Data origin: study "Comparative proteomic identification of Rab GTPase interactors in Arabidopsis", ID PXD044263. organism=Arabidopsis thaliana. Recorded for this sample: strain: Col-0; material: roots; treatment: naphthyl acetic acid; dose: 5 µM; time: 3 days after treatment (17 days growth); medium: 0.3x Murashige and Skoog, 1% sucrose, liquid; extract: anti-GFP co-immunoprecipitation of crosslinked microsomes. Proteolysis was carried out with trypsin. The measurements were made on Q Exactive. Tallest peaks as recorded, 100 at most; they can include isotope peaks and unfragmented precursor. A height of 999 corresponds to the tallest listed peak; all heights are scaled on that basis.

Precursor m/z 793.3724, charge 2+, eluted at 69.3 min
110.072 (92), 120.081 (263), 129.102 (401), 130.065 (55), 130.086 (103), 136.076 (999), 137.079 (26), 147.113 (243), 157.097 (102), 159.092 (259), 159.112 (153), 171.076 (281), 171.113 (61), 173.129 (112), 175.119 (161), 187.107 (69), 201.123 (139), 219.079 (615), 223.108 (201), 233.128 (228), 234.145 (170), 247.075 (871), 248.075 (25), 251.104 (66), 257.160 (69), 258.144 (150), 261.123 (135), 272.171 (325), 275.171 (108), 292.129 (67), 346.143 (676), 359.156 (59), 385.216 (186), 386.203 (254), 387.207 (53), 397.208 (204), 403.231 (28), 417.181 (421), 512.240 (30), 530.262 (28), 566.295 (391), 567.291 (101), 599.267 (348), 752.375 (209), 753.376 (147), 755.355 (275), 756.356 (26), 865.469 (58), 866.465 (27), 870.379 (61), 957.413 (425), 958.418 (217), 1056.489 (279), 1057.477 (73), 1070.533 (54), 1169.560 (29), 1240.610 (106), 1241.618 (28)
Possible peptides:
- DMVALVSDGVSDYSK (confidence 99%)
Elemental formula: C67H108N16O26S
Precursor error: -2.5 ppm
Share of listed intensity explained: 65%
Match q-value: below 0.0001
Observed mass: 1584.730 Da
Order not shown by the fragments: D1-M2, G9-V10
Matched peaks: 136.076 -> imm Y; 247.075 -> b(2); 346.143 -> b(3); 219.079 -> a(2); 957.413 -> y(9); 417.181 -> b(4); 129.102 -> y(1)-H2O; 599.267 -> y(5); 1056.489 -> y(10); 755.355 -> y(7); 147.113 -> y(1); 958.418 -> y(9) M+1; 397.208 -> y(3); 223.108 -> int YS-CO; 234.145 -> y(2); 159.112 -> int VS-CO; 1240.610 -> y(12); 130.086 -> y(1)-NH3; 157.097 -> int GV; 187.107 -> int VS; 251.104 -> int YS; 171.113 -> int VA; 870.379 -> y(8); 359.156 -> int VSDG; 512.240 -> y(4); 1169.560 -> y(11); 1241.618 -> y(12) M+1; 530.262 -> b(5); 137.079 -> imm Y M+1; 756.356 -> y(7) M+1; 248.075 -> b(2) M+1